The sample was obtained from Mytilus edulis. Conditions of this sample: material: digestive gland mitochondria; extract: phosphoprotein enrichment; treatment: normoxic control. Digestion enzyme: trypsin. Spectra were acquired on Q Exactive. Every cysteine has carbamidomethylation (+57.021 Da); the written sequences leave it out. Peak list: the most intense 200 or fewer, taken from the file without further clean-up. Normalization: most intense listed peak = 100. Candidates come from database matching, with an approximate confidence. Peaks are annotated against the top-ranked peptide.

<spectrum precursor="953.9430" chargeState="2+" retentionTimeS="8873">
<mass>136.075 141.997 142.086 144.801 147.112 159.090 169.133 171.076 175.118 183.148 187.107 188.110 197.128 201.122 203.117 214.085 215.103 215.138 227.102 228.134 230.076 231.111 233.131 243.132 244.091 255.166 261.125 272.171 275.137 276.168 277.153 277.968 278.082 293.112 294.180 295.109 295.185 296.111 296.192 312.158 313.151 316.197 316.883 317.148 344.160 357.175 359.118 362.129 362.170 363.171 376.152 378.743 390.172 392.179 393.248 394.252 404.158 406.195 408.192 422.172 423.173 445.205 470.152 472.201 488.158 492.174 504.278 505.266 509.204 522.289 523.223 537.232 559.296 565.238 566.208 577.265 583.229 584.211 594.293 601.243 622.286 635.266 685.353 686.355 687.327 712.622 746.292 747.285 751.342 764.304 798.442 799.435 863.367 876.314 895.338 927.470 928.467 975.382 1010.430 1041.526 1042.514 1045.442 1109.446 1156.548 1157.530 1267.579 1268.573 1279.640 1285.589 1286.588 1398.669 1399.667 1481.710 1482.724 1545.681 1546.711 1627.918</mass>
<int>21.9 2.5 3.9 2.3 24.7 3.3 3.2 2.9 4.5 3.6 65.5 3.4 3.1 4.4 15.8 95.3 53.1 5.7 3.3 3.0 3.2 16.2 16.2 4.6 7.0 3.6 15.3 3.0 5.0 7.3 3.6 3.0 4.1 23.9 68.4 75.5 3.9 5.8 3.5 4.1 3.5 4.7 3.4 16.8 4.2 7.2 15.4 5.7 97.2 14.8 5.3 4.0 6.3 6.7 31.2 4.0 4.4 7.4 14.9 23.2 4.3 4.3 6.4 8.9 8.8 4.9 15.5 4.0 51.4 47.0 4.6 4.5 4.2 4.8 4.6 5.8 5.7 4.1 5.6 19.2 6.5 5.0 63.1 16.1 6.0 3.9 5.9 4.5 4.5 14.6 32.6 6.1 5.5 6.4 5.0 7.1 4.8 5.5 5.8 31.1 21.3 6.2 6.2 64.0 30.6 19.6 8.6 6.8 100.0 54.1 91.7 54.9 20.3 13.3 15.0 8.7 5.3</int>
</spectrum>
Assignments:
- 136.075: imm Y
- 147.112: y1
- 187.107: a2
- 188.110: a2 13C
- 215.103: b2
- 215.138: int. LE-CO
- 230.076: int. DN
- 233.131: int. M(+15.99)L-CO
- 243.132: int. LE
- 244.091: int. NE
- 261.125: int. M(+15.99)L
- 276.168: y2-H2O
- 277.153: y2-NH3
- 293.112: int. YE
- 294.180: y2
- 295.109: int. FM(+15.99)
- 295.185: y2 13C
- 296.111: int. FM(+15.99) 13C
- 344.160: b3-H2O
- 357.175: int. NEL
- 359.118: int. EDN
- 362.170: b3
- 363.171: b3 13C
- 392.179: int. YEV
- 393.248: y3
- 394.252: y3 13C
- 406.195: int. ELY
- 408.192: int. FM(+15.99)L
- 445.205: b4-CH4SO
- 472.201: int. LEDN
- 488.158: int. EDNE
- 504.278: y4-H2O
- 505.266: y4-NH3
- 509.204: b4
- 522.289: y4
- 537.232: int. FM(+15.99)LE
- 594.293: a5
- 622.286: b5
- 685.353: y5
- 686.355: y5 13C
- 687.327: b6-CH4SO
- 798.442: y6
- 927.470: y7
- 928.467: y7 13C
- 1041.526: y8
- 1045.442: b9-CH4SO
- 1109.446: b9
- 1156.548: y9
- 1267.579: y10-H2O
- 1268.573: y10-H2O 13C
- 1285.589: y10
- 1286.588: y10 13C
- 1398.669: y11
- 1399.667: y11 13C
- 1481.710: y12-CH4SO
- 1482.724: y12-CH4SO 13C
Leading candidate: DVFM(+15.99)LEDNELYEVFK, 99%
Elemental formula: C87H127N17O29S; Theoretical neutral mass: 1905.8706 Da; Bonds covered: 13 of 14; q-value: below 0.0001; Residues whose order the peaks leave open: D1-V2